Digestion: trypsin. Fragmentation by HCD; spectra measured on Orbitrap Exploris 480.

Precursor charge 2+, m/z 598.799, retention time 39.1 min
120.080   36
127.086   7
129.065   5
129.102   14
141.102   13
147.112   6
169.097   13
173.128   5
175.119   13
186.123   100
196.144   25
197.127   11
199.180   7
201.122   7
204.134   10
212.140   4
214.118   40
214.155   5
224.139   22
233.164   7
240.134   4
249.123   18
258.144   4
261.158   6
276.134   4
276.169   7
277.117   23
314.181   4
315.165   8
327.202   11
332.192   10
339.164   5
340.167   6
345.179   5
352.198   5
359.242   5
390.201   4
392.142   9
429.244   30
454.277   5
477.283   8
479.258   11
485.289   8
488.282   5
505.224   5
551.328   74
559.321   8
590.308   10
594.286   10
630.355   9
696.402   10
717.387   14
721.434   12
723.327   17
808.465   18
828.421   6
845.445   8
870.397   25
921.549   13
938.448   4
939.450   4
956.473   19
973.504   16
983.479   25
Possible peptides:
#1 NVLFEDFQGK | 99%
Modified residues: none
Intensity explained: 40%
Residues whose order the peaks leave open: N1-V2
Fragment ions: [(186.123, "a2"), (214.118, "b2"), (120.080, "F immonium"), (983.479, "y8"), (870.397, "y7"), (723.327, "y6"), (129.102, "y1-H2O"), (479.258, "y4"), (327.202, "b3"), (594.286, "y5"), (332.192, "y3"), (204.134, "y2"), (392.142, "internal FED"), (315.165, "y3-NH3"), (147.112, "y1"), (505.224, "internal LFED"), (314.181, "y3-H2O"), (390.201, "internal LFE")]